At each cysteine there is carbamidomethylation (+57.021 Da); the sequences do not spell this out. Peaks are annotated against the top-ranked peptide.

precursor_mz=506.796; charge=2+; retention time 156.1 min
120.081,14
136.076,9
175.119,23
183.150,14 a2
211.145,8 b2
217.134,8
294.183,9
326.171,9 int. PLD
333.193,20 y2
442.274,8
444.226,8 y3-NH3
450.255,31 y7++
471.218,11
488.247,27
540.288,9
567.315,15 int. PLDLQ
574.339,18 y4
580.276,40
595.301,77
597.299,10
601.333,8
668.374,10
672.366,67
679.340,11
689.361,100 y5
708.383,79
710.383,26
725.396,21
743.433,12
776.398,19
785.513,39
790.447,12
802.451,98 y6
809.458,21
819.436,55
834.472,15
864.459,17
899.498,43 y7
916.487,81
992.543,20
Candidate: LPLDLQWK - 99%
Modifications: none; Neutral mass: 1011.577 Da

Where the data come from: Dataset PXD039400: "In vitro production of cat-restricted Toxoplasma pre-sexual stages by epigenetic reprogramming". Organisms in this study: Homo sapiens and Toxoplasma gondii RH. Enzyme: trypsin. The instrument used was Q Exactive HF.